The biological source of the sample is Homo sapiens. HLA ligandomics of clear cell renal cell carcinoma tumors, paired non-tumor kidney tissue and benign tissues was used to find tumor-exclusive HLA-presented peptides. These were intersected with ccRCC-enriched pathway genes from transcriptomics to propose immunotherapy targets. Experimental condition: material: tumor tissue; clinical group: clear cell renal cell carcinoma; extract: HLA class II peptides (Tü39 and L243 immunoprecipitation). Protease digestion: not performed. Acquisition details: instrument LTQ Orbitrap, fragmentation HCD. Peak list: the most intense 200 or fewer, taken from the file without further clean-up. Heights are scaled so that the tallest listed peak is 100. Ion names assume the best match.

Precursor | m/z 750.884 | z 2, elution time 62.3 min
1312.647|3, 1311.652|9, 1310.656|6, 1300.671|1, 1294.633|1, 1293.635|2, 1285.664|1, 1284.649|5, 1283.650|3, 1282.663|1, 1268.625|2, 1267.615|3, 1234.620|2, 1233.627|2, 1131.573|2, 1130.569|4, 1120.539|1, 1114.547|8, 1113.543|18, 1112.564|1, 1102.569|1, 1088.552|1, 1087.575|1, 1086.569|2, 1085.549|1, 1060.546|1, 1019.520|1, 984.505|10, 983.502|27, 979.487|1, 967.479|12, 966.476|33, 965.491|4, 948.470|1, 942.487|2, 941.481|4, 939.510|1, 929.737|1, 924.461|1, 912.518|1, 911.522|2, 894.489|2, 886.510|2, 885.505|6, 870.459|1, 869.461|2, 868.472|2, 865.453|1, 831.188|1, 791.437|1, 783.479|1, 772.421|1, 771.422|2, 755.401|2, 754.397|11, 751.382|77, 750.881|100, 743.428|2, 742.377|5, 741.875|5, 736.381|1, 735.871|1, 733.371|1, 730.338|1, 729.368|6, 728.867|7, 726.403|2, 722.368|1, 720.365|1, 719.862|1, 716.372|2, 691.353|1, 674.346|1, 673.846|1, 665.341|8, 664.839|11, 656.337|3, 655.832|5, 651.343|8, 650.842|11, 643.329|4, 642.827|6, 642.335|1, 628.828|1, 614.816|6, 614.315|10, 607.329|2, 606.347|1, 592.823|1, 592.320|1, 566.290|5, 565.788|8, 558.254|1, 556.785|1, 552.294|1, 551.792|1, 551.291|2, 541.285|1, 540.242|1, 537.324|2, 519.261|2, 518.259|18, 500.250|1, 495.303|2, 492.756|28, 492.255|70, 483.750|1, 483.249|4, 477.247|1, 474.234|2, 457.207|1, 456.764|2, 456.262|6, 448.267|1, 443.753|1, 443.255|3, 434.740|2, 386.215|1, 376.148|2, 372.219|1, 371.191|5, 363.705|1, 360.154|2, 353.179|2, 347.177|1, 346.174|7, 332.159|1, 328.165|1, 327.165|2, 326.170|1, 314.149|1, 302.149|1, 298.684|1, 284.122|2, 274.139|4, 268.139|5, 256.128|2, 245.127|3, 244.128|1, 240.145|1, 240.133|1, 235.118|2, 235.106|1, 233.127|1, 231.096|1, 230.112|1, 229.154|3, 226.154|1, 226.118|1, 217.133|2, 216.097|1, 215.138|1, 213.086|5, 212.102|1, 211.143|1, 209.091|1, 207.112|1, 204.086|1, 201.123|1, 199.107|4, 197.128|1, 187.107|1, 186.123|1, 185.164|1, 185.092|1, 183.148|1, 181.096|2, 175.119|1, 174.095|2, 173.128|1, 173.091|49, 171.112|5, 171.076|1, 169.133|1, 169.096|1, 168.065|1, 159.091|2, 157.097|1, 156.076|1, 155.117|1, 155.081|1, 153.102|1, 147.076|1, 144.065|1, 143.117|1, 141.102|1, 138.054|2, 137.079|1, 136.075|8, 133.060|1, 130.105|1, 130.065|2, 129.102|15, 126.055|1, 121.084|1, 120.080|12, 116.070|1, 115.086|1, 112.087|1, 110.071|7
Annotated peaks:
* 173.091 = y2
* 274.139 = y3
* 371.191 = y4
* 518.259 = y5
* 730.338 = y7
* 1120.539 = y10
* 1233.627 = y11
* 268.139 = b2
* 537.324 = b4
* 771.422 = b6
* 386.215 = b6(2+)
* 868.472 = b7
* 434.740 = b7(2+)
* 983.502 = b8
* 492.255 = b8(2+)
* 1130.569 = b9
* 565.788 = b9(2+)
* 614.315 = b10(2+)
* 664.839 = b11(2+)
* 155.081 = y2-H2O
* 256.128 = y3-H2O
* 353.179 = y4-H2O
* 500.250 = y5-H2O
* 606.347 = b5-H2O
* 607.329 = b5-NH3
* 754.397 = b6-NH3
* 965.491 = b8-H2O
* 966.476 = b8-NH3
* 483.249 = b8-H2O(2+)
* 1112.564 = b9-H2O
* 1113.543 = b9-NH3
* 556.785 = b9-H2O(2+)
* 1310.656 = b11-H2O
* 1311.652 = b11-NH3
* 655.832 = b11-H2O(2+)
* 240.145 = a2
* 743.428 = a6
* 1102.569 = a9
* 741.875 = precursor-H2O(2+)
* 750.881 = precursor(2+)
* 171.112 = internal-PT-CO
* 181.096 = internal-PT-H2O
* 185.092 = internal-PD-CO
* 199.107 = internal-PT
* 207.112 = internal-SF-CO
* 213.086 = internal-PD
* 217.133 = internal-FP-CO
* 235.106 = internal-SF
* 245.127 = internal-FP
* 314.149 = internal-SFP-H2O
* 328.165 = internal-FPT-H2O
* 332.159 = internal-SFP
* 346.174 = internal-FPT
* 360.154 = internal-FPD
* 457.207 = internal-PDFP
* 558.254 = internal-PDFPT
* 112.087 = imm R-NH3
* 120.080 = imm F
* 121.084 = imm F M+1
* 174.095 = y2 M+1
* 347.177 = internal-FPT M+1
* 483.750 = b8-H2O(2+) M+1
* 492.756 = b8(2+) M+1
* 519.261 = y5 M+1
* 566.290 = b9(2+) M+1
* 614.816 = b10(2+) M+1
* 656.337 = b11-H2O(2+) M+1
* 665.341 = b11(2+) M+1
* 742.377 = precursor-H2O(2+) M+1
* 751.382 = precursor(2+) M+1
* 755.401 = b6-NH3 M+1
* 772.421 = b6 M+1
* 967.479 = b8-NH3 M+1
* 984.505 = b8 M+1
* 1114.547 = b9-NH3 M+1
* 1131.573 = b9 M+1
* 1234.620 = y11 M+1
* 1312.647 = b11-NH3 M+1
Suggested sequence: (pyro)-QRIRSFPDFPTPG (confident)
Mods: cyclisation to pyroglutamate on the N-terminus
Monoisotopic mass: 1499.7521 Da
Matched intensity: 75%
Cleavages seen: 9 of 12
Protein: Adenine phosphoribosyltransferase (APRT, P07741)
Position in protein: 11-23
Measured neutral mass: 1499.753 Da